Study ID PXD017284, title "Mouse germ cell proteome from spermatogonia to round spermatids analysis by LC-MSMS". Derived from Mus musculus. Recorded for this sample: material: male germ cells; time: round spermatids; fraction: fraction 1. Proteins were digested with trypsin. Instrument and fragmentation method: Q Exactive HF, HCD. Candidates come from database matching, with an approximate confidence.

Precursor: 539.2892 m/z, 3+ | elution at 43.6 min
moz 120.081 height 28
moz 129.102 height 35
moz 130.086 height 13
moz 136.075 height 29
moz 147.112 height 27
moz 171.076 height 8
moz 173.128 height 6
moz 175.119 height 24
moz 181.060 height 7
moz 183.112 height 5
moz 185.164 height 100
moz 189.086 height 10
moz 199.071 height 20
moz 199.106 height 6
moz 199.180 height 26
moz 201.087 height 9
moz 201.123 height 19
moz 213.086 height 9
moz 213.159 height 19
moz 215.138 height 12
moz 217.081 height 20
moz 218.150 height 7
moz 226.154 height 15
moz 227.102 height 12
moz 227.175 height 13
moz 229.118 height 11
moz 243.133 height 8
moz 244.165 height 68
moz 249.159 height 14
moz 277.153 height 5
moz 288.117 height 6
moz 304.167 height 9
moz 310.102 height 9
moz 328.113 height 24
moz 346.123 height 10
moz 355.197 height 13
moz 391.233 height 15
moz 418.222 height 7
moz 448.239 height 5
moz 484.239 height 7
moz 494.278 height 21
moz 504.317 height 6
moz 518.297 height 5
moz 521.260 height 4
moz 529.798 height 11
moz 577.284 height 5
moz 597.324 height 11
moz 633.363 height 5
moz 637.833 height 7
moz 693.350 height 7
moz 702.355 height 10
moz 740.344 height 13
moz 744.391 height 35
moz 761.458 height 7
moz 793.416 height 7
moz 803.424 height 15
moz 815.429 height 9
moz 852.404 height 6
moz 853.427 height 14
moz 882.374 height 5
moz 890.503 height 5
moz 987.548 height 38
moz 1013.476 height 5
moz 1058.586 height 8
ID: LVESEAPEKEIFPK 99%
PTMs: none
Precursor mass error: -2.9 ppm
Intensity explained: 72%
Bond coverage: 11 of 13
Organism: Mus musculus
Precursor neutral mass: 1614.846 Da
Ion assignments: 185.164 (a2); 244.165 (y2); 987.548 (y8); 129.102 (y1-H2O); 744.391 (internal-PEKEIF); 120.081 (F immonium); 147.112 (y1); 328.113 (internal-ESE-H2O); 494.278 (y8++); 199.071 (internal-ES-H2O); 217.081 (internal-ES); 213.159 (b2); 201.123 (internal-VE-CO); 226.154 (y2-H2O); 391.233 (y3); 355.197 (internal-PEK); 130.086 (y1-NH3); 227.102 (internal-PE); 215.138 (internal-EI-CO); 597.324 (internal-PEKEI); 229.118 (internal-VE); 529.798 (y9++); 346.123 (internal-ESE); 702.355 (y12++); 189.086 (internal-ES-CO); 201.087 (internal-EA); 1058.586 (y9); 243.133 (internal-EI); 484.239 (internal-PEKE); 761.458 (y6); 637.833 (y11++); 693.350 (y12-H2O++); 199.106 (internal-PE-CO); 288.117 (internal-SEA); 504.317 (y4); 518.297 (internal-KEIF); 890.503 (y7); 633.363 (y5)